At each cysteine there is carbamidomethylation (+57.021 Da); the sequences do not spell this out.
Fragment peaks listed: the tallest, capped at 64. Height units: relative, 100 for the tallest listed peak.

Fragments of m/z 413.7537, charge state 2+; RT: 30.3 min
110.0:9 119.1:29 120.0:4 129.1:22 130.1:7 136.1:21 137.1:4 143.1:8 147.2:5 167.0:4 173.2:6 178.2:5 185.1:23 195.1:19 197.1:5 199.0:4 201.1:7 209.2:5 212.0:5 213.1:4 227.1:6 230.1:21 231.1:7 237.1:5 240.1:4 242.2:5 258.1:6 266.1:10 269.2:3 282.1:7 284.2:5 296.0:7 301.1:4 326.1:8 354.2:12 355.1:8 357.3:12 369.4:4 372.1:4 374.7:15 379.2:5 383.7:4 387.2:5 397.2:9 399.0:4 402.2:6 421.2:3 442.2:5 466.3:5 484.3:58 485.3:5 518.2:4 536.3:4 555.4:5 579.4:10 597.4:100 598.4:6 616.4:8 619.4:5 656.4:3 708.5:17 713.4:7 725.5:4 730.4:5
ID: TQISLVR[Label:13C(6)15N(4)] (0.99)
Formula: C29[13C]6H65N7[15N]4O11; Calculated monoisotopic mass: 825.4948 Da; Precursor error: -2.3 ppm; Share of listed intensity explained: 48%; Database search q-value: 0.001; Organism: Homo sapiens
Identified fragments: y_1+ at 185.1 | b_2+ at 230.1 | y_2-H2O+ at 266.1 | y_2+ at 284.2 | b_3-NH3+ at 326.1 | y_6-H2O++ at 354.2 | y_3-H2O+ at 379.2 | y_3+ at 397.2 | a_4+ at 402.2 | y_4-H2O+ at 466.3 | y_4+ at 484.3 | y_4+ isotope at 485.3 | y_5-H2O+ at 579.4 | y_5+ at 597.4 | y_5+ isotope at 598.4 | y_6-NH3+ at 708.5 | y_6+ at 725.5

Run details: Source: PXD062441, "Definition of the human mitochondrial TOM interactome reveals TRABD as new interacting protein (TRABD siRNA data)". Species sampled: Homo sapiens. Sample conditions: strain: HEK293 Flp-In T-REx; material: whole cell lysate; medium: SILAC DMEM high glucose with 10% dialyzed FBS; time: 72 h after siRNA transfection; silac mix: TRABD siRNA versus non-targeting siRNA. The sample was digested using trypsin. Instrument: Orbitrap Ascend (fragmentation by HCD). Fragment m/z values are accurate only to about 0.5.